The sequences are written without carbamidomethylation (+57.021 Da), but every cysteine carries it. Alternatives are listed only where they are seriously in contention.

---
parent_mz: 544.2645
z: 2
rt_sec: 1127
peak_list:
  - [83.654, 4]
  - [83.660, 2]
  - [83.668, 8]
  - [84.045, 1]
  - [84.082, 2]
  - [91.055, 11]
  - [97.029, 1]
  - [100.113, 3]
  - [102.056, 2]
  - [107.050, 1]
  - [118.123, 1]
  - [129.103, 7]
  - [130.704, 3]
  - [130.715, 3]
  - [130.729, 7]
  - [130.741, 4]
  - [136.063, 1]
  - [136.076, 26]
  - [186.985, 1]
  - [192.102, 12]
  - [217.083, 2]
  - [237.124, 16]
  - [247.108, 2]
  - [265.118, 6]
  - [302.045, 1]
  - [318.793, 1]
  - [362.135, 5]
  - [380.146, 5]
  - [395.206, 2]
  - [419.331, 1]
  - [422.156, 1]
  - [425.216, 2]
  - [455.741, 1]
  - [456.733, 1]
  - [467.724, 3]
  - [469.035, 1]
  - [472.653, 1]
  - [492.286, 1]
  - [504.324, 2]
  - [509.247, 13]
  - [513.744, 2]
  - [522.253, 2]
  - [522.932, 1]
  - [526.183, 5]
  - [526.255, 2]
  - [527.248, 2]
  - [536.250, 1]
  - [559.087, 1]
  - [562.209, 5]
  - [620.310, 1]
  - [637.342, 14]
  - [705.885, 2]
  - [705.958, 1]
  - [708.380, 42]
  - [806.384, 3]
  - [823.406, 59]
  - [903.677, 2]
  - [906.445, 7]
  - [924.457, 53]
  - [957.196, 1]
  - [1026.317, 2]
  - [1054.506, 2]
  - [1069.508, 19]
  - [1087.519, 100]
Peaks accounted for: 395.206 = y3 +RGY, 509.247 = y4 +N, 637.342 = y5 +K, 708.380 = y6 +A, 823.406 = y7 +D, 924.457 = y8 +T, 265.118 = b2 +YT, 380.146 = b3 +D, 425.216 = b7++, 906.445 = b8 +G, 620.310 = y5-NH3, 806.384 = y7-NH3, 247.108 = b2-H2O, 362.135 = b3-H2O, 237.124 = a2, 1087.519 = precursor, 217.083 = internal-TD, 84.082 = imm(K-NH3), 136.076 = imm(Y)
Match: YTDAKNRGY
How sure: 0.99
Molecular formula: C47H70N14O16
Calculated mass: 1086.5094 Da
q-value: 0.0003
Stretches of unproven order: none

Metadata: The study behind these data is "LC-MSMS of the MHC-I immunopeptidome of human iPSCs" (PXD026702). Sample source (organism): Homo sapiens. No protease was used to prepare these peptides. MS instrument: Q Exactive HF.